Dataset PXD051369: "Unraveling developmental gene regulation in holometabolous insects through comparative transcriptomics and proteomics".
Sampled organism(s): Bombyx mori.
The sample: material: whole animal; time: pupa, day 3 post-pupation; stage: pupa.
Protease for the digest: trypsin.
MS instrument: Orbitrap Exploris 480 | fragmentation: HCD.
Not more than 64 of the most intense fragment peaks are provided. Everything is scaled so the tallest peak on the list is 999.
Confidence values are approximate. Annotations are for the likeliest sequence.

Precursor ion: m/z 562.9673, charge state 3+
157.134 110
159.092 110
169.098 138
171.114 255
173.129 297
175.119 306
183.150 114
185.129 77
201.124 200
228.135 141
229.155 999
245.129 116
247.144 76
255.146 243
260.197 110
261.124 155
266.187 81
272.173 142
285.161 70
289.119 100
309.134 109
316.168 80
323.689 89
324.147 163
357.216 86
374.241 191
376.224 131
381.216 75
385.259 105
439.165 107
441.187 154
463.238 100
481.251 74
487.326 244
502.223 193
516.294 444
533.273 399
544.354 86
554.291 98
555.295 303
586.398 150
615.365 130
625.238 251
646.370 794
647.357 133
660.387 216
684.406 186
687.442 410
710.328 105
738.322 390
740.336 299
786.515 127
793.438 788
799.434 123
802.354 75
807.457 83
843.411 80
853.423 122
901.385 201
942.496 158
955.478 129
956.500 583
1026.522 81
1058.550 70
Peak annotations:
immonium W: 159.092
y2: 260.197
b2: 324.147
y3-NH3: 357.216
y3: 374.241
y4: 487.326
y5: 586.398
b5: 625.238
y6: 687.442
a6: 710.328
b6: 738.322
y7: 786.515
b7: 901.385
Rank 1: WHDGEIYVTVINLK (firm, 99%)
Modifications: none; Precursor mass error: +1.4 ppm; Bonds covered: 9 of 13; Taxon: Bombyx mori